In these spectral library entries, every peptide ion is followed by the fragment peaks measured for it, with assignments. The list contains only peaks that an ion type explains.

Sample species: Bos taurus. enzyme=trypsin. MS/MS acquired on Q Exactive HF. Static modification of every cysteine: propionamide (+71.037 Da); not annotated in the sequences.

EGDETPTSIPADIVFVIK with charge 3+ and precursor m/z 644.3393
(147.112, 0.44) y1
(159.078, 0.10) a2
(187.072, 0.10) b2
(260.197, 0.16) y2
(284.090, 0.13) b3-H2O
(284.124, 0.36) internal PAD
(397.209, 0.19) internal IPAD
(413.127, 0.12) b4-H2O
(501.305, 0.76) y9^2+
(506.332, 0.23) y4
(514.178, 0.23) b5-H2O
(532.187, 0.12) b5
(718.497, 0.09) y6
(799.313, 0.27) b8-H2O
(817.323, 0.14) b8
(833.512, 0.37) y7
(904.551, 0.30) y8
(1001.600, 1.00) y9
How sure: 99%